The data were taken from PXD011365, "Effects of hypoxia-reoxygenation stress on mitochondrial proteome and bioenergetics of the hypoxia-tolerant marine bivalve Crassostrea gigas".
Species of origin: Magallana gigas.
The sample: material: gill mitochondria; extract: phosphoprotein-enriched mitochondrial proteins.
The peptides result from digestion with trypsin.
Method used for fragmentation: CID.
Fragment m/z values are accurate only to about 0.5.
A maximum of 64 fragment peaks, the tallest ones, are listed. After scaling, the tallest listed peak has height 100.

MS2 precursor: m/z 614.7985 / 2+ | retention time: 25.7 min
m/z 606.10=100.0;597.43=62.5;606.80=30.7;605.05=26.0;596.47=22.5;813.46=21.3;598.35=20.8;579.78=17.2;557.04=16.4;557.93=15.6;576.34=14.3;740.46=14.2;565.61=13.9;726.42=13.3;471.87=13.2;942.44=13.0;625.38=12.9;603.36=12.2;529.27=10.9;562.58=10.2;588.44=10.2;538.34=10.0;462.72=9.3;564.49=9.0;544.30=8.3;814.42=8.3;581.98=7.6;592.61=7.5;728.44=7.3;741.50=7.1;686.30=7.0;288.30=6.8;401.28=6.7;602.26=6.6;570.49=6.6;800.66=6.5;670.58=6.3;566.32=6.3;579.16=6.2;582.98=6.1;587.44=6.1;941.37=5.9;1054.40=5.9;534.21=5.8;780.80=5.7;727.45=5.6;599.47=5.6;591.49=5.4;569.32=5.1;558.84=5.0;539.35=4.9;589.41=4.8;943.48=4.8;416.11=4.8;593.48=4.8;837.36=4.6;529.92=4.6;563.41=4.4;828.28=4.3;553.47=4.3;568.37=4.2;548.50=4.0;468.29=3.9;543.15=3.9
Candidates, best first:
#1 NGDESTSHILR, probability 0.99
Molecular formula: C49H81N17O20
Calculated mass: 1227.5844 Da
Precursor mass error: -1.6 ppm
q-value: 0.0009
Residues the ladder does not order: N1-G2
Fragment assignments:
m/z 606.10=100.0 = p-H2O(2+);597.43=62.5 = none;606.80=30.7 = none;605.05=26.0 = none;596.47=22.5 = none;813.46=21.3 = y7;598.35=20.8 = none;579.78=17.2 = none;557.04=16.4 = none;557.93=15.6 = none;576.34=14.3 = none;740.46=14.2 = none;565.61=13.9 = none;726.42=13.3 = y6;471.87=13.2 = y8(2+);942.44=13.0 = y8;625.38=12.9 = y5;603.36=12.2 = none;529.27=10.9 = y9(2+);562.58=10.2 = none;588.44=10.2 = none;538.34=10.0 = y4;462.72=9.3 = none;564.49=9.0 = none;544.30=8.3 = none;814.42=8.3 = y7 M+1;581.98=7.6 = none;592.61=7.5 = none;728.44=7.3 = none;741.50=7.1 = none;686.30=7.0 = none;288.30=6.8 = y2;401.28=6.7 = y3;602.26=6.6 = none;570.49=6.6 = none;800.66=6.5 = none;670.58=6.3 = none;566.32=6.3 = none;579.16=6.2 = none;582.98=6.1 = none;587.44=6.1 = none;941.37=5.9 = b9;1054.40=5.9 = b10;534.21=5.8 = none;780.80=5.7 = none;727.45=5.6 = y6 M+1;599.47=5.6 = none;591.49=5.4 = none;569.32=5.1 = none;558.84=5.0 = none;539.35=4.9 = none;589.41=4.8 = none;943.48=4.8 = y8 M+1;416.11=4.8 = b4;593.48=4.8 = none;837.36=4.6 = none;529.92=4.6 = none;563.41=4.4 = none;828.28=4.3 = b8;553.47=4.3 = none;568.37=4.2 = none;548.50=4.0 = none;468.29=3.9 = none;543.15=3.9 = none